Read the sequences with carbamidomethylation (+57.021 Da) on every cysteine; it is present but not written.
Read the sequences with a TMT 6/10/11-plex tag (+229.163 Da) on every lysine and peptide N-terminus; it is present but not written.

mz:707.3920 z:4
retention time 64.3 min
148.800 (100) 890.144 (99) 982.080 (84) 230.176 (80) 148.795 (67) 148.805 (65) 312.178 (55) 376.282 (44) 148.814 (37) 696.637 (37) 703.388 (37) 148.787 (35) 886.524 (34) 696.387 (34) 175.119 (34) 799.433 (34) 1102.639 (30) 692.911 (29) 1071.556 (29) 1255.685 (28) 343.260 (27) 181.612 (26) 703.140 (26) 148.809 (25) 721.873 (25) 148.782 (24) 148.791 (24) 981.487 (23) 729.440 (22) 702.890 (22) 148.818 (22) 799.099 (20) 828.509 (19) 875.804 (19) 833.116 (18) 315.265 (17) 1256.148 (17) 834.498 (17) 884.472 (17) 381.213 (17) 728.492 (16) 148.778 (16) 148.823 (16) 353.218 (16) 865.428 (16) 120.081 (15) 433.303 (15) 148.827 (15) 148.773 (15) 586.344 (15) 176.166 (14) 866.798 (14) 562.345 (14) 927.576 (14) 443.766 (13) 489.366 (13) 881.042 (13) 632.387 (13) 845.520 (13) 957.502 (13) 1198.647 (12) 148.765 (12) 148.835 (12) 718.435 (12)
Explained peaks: -
ID: none found
Neutral mass: 2825.539 Da

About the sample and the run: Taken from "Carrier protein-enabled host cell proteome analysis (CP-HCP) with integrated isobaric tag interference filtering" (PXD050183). Species of origin: Escherichia coli. Protease: trypsin. How were the spectra acquired? On Orbitrap Fusion, using HCD.